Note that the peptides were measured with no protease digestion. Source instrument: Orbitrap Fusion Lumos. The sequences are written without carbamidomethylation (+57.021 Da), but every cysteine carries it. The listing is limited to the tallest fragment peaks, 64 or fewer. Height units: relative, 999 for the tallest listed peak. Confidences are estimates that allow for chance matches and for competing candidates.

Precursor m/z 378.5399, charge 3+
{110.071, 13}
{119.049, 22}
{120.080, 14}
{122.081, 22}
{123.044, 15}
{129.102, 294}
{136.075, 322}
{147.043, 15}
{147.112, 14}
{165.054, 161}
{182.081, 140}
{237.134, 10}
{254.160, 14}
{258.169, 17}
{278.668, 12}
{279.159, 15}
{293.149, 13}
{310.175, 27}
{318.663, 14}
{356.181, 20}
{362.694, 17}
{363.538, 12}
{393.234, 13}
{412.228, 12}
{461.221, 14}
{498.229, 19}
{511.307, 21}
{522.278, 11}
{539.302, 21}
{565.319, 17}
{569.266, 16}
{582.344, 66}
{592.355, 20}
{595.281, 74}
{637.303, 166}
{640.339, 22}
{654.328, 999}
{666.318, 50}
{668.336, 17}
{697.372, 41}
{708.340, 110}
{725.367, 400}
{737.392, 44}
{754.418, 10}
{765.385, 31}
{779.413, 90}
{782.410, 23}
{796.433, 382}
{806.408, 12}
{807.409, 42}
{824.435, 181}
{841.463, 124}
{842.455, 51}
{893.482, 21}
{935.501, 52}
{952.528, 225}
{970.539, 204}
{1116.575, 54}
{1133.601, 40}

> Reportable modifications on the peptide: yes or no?
Nope.

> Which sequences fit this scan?
RPREDAVKY
Estimated probability: 99%

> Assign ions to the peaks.
654.33 → b5
725.37 → b6
136.08 → immonium Y
952.53 → b8
824.44 → b7
637.30 → b5-17
182.08 → y1
708.34 → b6-17
935.50 → b8-17
807.41 → b7-17
697.37 → a6
1133.60 → parent
310.18 → y2
539.30 → b4
511.31 → a4
498.23 → int(PRED)
668.34 → int(PREDAV)
569.27 → int(PREDA)
254.16 → b2
318.66 → b5-18^2+
293.15 → y2-17
393.23 → b3-17
522.28 → b4-17
237.13 → b2-17

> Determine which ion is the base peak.
The peak at m/z 654.328 is the ion b5, which here means the first 5 residues (RPRED), charge 1+.

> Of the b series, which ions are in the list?
b2, b4, b5, b6, b7 and b8.

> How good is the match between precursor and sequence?
The m/z should be 378.5402 in theory, so the error is -0.9 ppm.